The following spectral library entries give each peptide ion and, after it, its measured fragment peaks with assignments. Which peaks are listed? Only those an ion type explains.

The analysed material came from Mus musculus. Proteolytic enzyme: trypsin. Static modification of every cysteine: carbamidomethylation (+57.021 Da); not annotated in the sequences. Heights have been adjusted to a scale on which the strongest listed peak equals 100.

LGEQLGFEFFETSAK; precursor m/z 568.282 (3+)
101.0717 (2) (Imm-Q)
102.0553 (10) (Imm-E)
120.0809 (100) (Imm-F)
129.1023 (5) (y(1)-H2O)
130.0863 (3) (y(1)-NH3)
143.1181 (2) (a(2))
147.1126 (5) (y(1))
159.0760 (1) (internal SA)
171.1132 (3) (b(2))
177.1021 (6) (internal GF-CO)
187.0709 (3) (internal GE)
205.0968 (4) (internal GF)
218.1497 (6) (y(2))
240.0971 (2) (internal EQ-H2O)
242.1494 (2) (internal QL)
249.1235 (6) (internal FE-CO)
258.1087 (2) (internal EQ)
267.1479 (5) (internal FF-CO)
277.1187 (8) (internal FE)
295.1440 (2) (internal FF)
299.1714 (2) (internal QLG)
300.1557 (3) (b(3))
305.1814 (8) (y(3))
315.1309 (4) (internal GEQ)
334.1420 (2) (internal GFE)
360.1564 (1) (internal FET-H2O)
378.1672 (1) (internal FET)
388.2206 (1) (y(4)-H2O)
406.2292 (15) (y(4))
410.2055 (2) (b(4)-H2O)
424.1880 (2) (internal FEF)
428.2126 (7) (b(4))
517.2655 (3) (y(5)-H2O)
518.2481 (2) (y(5)-NH3)
535.2729 (14) (y(5))
580.3099 (3) (b(6)-H2O)
598.3229 (5) (b(6))
664.3246 (1) (y(6)-H2O)
682.3406 (22) (y(6))
727.3749 (2) (b(7)-H2O)
745.3835 (2) (b(7))
829.4083 (17) (y(7))
874.4308 (2) (b(8))
940.4457 (3) (y(8)-H2O)
958.4485 (5) (y(8))
1162.5464 (1) (y(10))
Est. probability: 99%

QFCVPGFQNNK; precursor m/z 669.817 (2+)
101.0713 (15) (a(1))
120.0810 (35) (Imm-F)
129.1023 (50) (y(1)-H2O)
130.0864 (11) (y(1)-NH3)
133.0430 (31) (Imm-C(cam))
147.1127 (18) (y(1))
155.0813 (8) (internal PG)
248.1387 (22) (a(2))
258.1221 (8) (b(2)-H2O)
276.1329 (15) (b(2))
375.2019 (9) (y(3))
402.7041 (10) (y(7)++)
418.1540 (15) (b(3)-H2O)
419.1381 (36) (b(3)-NH3)
430.2070 (8) (internal PGFQ)
436.1647 (17) (b(3))
517.2197 (12) (b(4)-H2O)
650.3259 (8) (y(5))
660.8099 (11) (parent-H2O++)
707.3501 (10) (y(6))
787.3697 (17) (y(7)-NH3)
804.3993 (100) (y(7))
903.4669 (11) (y(8))
Est. probability: 99%